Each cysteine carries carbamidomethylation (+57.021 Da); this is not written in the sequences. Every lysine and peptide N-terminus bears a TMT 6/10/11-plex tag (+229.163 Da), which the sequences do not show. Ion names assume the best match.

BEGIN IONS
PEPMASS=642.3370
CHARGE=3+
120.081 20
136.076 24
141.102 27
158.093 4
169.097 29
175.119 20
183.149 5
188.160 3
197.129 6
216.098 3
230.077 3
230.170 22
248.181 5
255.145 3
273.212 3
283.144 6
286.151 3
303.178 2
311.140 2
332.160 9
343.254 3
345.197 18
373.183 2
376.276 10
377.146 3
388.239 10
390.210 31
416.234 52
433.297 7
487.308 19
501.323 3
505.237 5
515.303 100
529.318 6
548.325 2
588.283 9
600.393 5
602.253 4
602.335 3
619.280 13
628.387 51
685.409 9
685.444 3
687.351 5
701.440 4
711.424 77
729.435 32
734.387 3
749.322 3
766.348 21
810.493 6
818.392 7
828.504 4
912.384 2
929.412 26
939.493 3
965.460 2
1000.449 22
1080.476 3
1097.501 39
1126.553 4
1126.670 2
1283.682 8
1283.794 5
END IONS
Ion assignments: F immonium at 120.08 | Y immonium at 136.08 | internal PA-CO at 141.10 | y1-NH3 at 158.09 | internal PA at 169.10 | y1 at 175.12 | internal VP at 197.13 | internal SQ at 216.10 | internal ND at 230.08 | whole tag at 230.17 | internal YF-CO at 283.14 | y2-NH3 at 286.15 | y2 at 303.18 | internal YF at 311.14 | internal PAY at 332.16 | b1 at 345.20 | y3-NH3 at 373.18 | internal FND at 377.15 | a2 at 388.24 | y3 at 390.21 | b2 at 416.23 | a3 at 487.31 | y4 at 505.24 | b3 at 515.30 | a4 at 600.39 | y5-NH3 at 602.25 | y5 at 619.28 | b4 at 628.39 | a5 at 701.44 | b5-H2O at 711.42 | b5 at 729.44 | y6-NH3 at 749.32 | y6 at 766.35 | b6-H2O at 810.49 | b6 at 828.50 | y7-NH3 at 912.38 | y7 at 929.41 | y8 at 1000.45 | y9-NH3 at 1080.48 | y9 at 1097.50
Ranked matches:
- DAVITVPAYFNDSQR, near certain, 99%
Modifications: only the fixed ones
Formula: C83[13C]4H134N21[15N]O27
Calculated monoisotopic mass: 1923.9893 Da
Share of listed intensity explained: 87%
Backbone bonds with an ion: 14 of 14
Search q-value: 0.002
Measured neutral mass: 1923.989 Da
Order not shown by the fragments: none

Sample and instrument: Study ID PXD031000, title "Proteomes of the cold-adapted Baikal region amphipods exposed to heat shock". Conditions of this sample: organism: Eulimnogammarus verrucosus; material: whole body; mixed conditions: heat shock (24.6 °C, 24 h), control 6 °C before and after exposition, pooled reference. enzyme=trypsin. The mass spectrometer was Q Exactive. Fragment peaks have been charge-reduced to 1+ wherever their charge could be determined.